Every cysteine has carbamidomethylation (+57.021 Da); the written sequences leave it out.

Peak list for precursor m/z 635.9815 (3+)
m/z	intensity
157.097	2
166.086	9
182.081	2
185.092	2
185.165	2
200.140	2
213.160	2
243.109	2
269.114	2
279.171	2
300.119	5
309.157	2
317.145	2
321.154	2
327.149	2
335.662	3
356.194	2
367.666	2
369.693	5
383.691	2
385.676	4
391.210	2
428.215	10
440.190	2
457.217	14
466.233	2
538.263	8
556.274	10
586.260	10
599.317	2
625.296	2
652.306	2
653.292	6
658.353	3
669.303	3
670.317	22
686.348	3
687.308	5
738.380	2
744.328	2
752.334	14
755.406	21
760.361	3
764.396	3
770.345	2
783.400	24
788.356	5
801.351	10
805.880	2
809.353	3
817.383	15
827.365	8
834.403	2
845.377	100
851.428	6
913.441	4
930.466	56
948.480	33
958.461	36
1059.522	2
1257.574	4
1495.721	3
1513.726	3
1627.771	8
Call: RQGDETTGIPSDKQNIF
P(correct): 99%
Modifications: none; Theoretical neutral mass: 1904.9228 Da; Precursor error: -0.1 ppm; Share of listed intensity explained: 74%; Backbone bonds with an ion: 12 of 16; Source protein: Ubiquitin carboxyl-terminal hydrolase ubh-4 (ubh-4, Q09444); Residues: 57-73; Species: Caenorhabditis elegans; Measured neutral mass: 1904.923 Da
Fragment annotation:
157.10 → int. PS-CO
166.09 → y1
185.09 → int. PS
243.11 → int. QN
279.17 → y2
300.12 → int. PSD
356.19 → int. QNI
385.68 → b7-H2O++
428.22 → int. PSDK
440.19 → b4-NH3
457.22 → b4
466.23 → y8-NH3++
556.27 → int. PSDKQ
586.26 → b5
669.30 → b6-H2O
670.32 → int. PSDKQN
687.31 → b6
760.36 → a7
764.40 → y6
770.35 → b7-H2O
788.36 → b7
805.88 → b15-NH3++
817.38 → a8
827.37 → b8-H2O
834.40 → y7-NH3
845.38 → b8
851.43 → y7
930.47 → y8-H2O
948.48 → y8
958.46 → b9
1257.57 → b12
1495.72 → b14-H2O
1513.73 → b14
1627.77 → b15

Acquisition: Biological source: Caenorhabditis elegans. Recorded for this sample: strain: syp-4::ha(ie29); gfp::cosa-1(meIs8); genotype: HA-tagged SYP-4, GFP-tagged COSA-1; material: meiotic nuclei from germline; time: young adult (48 hours after L1); medium: peptone-enriched nematode growth medium with E. coli OP50; treatment: bait: anti-HA antibody (SYP-4::HA); extract: anti-HA immunoprecipitation, in-gel digestion. Cleavage enzyme: chymotrypsin.